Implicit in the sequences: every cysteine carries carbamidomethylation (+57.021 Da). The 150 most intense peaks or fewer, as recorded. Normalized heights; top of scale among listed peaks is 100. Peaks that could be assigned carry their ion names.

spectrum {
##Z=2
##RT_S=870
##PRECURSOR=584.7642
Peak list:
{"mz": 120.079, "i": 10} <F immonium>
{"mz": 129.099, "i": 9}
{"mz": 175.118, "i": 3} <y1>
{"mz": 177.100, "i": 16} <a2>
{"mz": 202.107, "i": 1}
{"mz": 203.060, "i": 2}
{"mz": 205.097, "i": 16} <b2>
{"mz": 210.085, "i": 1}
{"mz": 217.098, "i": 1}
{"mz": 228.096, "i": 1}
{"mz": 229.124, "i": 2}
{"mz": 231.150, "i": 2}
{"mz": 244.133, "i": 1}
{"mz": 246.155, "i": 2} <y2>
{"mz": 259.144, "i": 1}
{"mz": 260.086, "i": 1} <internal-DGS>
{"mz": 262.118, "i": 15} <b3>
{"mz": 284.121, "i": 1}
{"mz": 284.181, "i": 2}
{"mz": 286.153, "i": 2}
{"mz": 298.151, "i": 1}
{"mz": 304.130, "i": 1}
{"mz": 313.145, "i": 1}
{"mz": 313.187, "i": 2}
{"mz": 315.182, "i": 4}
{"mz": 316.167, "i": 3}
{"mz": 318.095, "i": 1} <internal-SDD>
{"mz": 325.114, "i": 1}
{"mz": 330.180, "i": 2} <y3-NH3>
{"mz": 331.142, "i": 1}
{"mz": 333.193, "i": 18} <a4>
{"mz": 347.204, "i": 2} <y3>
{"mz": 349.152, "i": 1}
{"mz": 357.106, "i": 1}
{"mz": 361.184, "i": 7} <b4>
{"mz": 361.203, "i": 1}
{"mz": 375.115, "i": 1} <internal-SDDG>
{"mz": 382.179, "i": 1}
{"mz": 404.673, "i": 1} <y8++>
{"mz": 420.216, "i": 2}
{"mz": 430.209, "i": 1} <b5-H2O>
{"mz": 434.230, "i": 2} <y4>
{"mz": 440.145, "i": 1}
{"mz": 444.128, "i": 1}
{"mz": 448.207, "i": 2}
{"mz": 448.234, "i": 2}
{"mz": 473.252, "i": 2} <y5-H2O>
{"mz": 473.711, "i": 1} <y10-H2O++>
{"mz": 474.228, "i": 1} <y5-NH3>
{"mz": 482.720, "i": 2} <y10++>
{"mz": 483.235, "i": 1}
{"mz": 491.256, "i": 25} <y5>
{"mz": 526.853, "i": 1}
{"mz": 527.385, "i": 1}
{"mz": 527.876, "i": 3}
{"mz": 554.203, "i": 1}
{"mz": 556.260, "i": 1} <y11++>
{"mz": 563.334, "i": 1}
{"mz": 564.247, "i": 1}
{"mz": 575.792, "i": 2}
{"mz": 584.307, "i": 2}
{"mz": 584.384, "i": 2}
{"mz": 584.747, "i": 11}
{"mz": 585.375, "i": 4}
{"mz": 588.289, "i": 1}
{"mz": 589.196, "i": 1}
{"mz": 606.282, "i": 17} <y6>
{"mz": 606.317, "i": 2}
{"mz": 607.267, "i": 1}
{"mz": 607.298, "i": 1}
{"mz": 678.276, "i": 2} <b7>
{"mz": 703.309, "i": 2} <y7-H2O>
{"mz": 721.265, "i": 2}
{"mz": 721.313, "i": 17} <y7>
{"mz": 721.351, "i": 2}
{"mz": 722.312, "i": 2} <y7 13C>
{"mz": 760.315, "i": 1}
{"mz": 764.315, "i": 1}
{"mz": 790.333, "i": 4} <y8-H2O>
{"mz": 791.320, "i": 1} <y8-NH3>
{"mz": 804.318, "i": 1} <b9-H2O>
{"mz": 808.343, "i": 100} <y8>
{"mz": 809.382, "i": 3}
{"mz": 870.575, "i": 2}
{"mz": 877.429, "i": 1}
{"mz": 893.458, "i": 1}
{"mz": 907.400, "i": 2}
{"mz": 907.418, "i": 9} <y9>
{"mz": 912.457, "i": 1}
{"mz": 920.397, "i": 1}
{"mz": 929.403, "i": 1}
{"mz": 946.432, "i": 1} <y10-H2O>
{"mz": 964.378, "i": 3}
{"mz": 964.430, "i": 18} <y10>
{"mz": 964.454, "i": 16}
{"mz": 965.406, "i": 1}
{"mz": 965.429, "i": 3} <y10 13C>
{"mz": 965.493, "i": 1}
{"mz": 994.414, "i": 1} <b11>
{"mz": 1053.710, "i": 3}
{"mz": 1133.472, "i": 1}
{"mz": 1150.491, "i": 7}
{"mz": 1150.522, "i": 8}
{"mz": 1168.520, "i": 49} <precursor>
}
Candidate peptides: {"GFGVSDDGSTAR": "confident"}
Formula: C47H73N15O20; Theoretical neutral mass: 1167.5156 Da; Mass error: -1.5 ppm; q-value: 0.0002; Order not fixed by the main ion series: none

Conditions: Cleavage enzyme: trypsin. Measurements were performed with TripleTOF 5600 as the instrument.